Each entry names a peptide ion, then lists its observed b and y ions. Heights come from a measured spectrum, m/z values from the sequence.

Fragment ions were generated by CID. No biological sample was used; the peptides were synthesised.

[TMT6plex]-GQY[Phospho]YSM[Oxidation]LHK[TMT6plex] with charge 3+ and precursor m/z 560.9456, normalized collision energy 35
	257.1710	52.0% "y2++"
	287.1917	3.0% "b1"
	313.7130	20.0% "y3++"
	376.2757	81.0% "y1"
	387.2307	17.0% "y4++"
	415.2502	3.0% "b2"
	430.7467	15.0% "y5++"
	512.2784	28.0% "y6++"
	513.3347	100.0% "y2"
	626.4187	18.0% "y3"
	633.7932	3.0% "y7++"
	653.2805	33.0% "b8++"
	658.2799	18.0% "b3"
	697.8225	1.0% "y8++"
	773.4541	4.0% "y4"
	821.3433	20.0% "b4"
	860.4861	3.0% "y5"
	908.3752	26.0% "b5"
	1055.4106	10.0% "b6"
	1168.4948	12.0% "b7"

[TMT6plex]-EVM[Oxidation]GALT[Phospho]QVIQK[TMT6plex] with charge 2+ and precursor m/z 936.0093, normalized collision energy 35
	359.2128	21.0% "b1"
	376.2757	52.0% "y1"
	458.2812	21.0% "b2"
	504.3343	33.0% "y2"
	513.2833	2.0% "y6++"
	569.8254	31.0% "y7++"
	605.3166	16.0% "b3"
	617.4184	42.0% "y3"
	633.8547	4.0% "y9++"
	662.3381	7.0% "b4"
	707.3724	7.0% "y10++"
	716.4868	20.0% "y4"
	733.3752	24.0% "b5"
	756.9066	4.0% "y11++"
	844.5453	100.0% "y5"
	846.4592	38.0% "b6"
	1025.5593	12.0% "y6"
	1138.6434	9.0% "y7"
	1155.5319	3.0% "b8"
	1209.6805	4.0% "y8"
	1254.6002	14.0% "b9"
	1266.7020	15.0% "y9"
	1367.6843	14.0% "b10"
	1413.7374	7.0% "y10"
	1495.7429	13.0% "b11"
	1512.8058	3.0% "y11"

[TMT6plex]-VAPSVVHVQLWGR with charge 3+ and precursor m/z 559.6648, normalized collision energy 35
	175.1190	2.0% "y1"
	232.1404	6.0% "y2"
	329.2386	6.0% "b1"
	330.1848	1.0% "y5++"
	400.2757	10.0% "b2"
	418.2197	18.0% "y3"
	448.2485	71.0% "y7++"
	460.2818	92.0% "b7++"
	497.7827	15.0% "y8++"
	509.8160	33.0% "b8++"
	531.3038	27.0% "y4"
	547.3169	6.0% "y9++"
	573.8453	33.0% "b9++"
	584.3605	11.0% "b4"
	630.3873	28.0% "b10++"
	639.3593	7.0% "y11++"
	659.3624	88.0% "y5"
	674.8779	7.0% "y12++"
	683.4290	55.0% "b5"
	723.4269	8.0% "b11++"
	751.9377	11.0% "b12++"
	758.4308	86.0% "y6"
	782.4974	100.0% "b6"
	895.4897	32.0% "y7"
	919.5563	2.0% "b7"
	994.5581	6.0% "y8"

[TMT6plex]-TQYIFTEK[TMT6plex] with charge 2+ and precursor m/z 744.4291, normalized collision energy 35
	331.2179	33.3% "b1"
	376.2757	80.0% "y1"
	377.2209	13.3% "y4++"
	433.7629	3.3% "y5++"
	459.2765	46.7% "b2"
	505.3183	33.3% "y2"
	515.2946	3.3% "y6++"
	579.3239	3.3% "y7++"
	606.3660	73.3% "y3"
	622.3398	90.0% "b3"
	753.4344	100.0% "y4"
	866.5185	63.3% "y5"
	882.4922	46.7% "b5"
	983.5400	23.3% "b6"
	1029.5818	56.7% "y6"
	1112.5825	50.0% "b7"
	1157.6404	33.3% "y7"

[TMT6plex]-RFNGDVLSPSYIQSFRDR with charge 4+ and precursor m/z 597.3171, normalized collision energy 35
	175.1190	5.0% "y1"
	193.6393	1.0% "b1++"
	290.1459	2.0% "y2"
	324.1950	1.0% "b3++"
	340.6774	2.0% "y5++"
	352.7057	3.0% "b4++"
	362.1893	7.0% "y8+++"
	404.7067	2.0% "y6++"
	410.2192	81.0% "b5++"
	423.5509	6.0% "y10+++"
	446.2470	2.0% "y3"
	452.5616	2.0% "y11+++"
	459.7534	10.0% "b6++"
	461.2487	6.0% "y7++"
	490.2563	2.0% "y12+++"
	516.2954	19.0% "b7++"
	523.2791	2.0% "y13+++"
	533.3397	3.0% "b2"
	542.7803	3.0% "y8++"
	559.8114	27.0% "b8++"
	580.6285	6.0% "y15+++"
	586.2964	14.0% "y9++"
	608.3378	2.0% "b9++"
	618.6429	2.0% "y16+++"
	634.8228	35.0% "y10++"
	647.3827	1.0% "b3"
	651.8538	16.0% "b10++"
	678.3387	30.0% "y11++"
	680.3475	3.0% "y5"
	699.7075	5.0% "b16+++"
	704.4041	2.0% "b4"
	733.3855	28.0% "b11++"
	734.8808	31.0% "y12++"
	738.0498	100.0% "b17+++"
	784.4150	50.0% "y13++"
	789.9275	5.0% "b12++"
	808.4060	4.0% "y6"
	819.4311	3.0% "b5"
	841.9285	3.0% "y14++"
	853.9568	2.0% "b13++"
	870.4392	5.0% "y15++"
	918.4995	3.0% "b6"
	927.4607	1.0% "y16++"
	1031.5835	2.0% "b7"
	1118.6156	2.0% "b8"